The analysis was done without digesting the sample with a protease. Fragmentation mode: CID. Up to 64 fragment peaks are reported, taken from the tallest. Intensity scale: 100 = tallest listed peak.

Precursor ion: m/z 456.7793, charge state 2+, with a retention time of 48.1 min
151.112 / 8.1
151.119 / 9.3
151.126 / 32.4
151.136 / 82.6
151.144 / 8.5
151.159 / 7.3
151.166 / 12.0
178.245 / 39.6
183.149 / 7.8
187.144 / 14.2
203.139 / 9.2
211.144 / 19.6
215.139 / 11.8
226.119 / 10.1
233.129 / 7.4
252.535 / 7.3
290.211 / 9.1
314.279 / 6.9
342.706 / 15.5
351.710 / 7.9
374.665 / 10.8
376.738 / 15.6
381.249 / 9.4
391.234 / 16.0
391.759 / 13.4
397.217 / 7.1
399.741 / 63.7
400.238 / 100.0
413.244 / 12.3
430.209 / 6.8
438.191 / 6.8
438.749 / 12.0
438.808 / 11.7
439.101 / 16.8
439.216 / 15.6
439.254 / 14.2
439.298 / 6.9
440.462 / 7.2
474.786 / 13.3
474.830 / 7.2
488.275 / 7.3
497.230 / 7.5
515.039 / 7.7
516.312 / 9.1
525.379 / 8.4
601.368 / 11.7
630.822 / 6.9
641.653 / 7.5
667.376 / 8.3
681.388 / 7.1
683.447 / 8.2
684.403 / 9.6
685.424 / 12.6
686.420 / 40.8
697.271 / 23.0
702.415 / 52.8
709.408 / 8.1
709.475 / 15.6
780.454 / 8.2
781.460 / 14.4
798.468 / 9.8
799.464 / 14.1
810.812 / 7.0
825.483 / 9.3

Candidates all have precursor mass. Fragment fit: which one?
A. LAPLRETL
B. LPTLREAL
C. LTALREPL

Option: B; peptide: LPTLREAL. How many b and y ions match? 4 for A, 10 for B and 7 for C.

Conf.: 98%
Peak annotations: a2 at 183.149, y2 at 203.139, b2 at 211.144, y6-H2O++ at 342.706, y6++ at 351.710, b7++ at 391.234, y7++ at 400.238, y4 at 488.275, y5 at 601.368, y6-H2O at 684.403, y6 at 702.415, b7 at 781.460, y7 at 799.464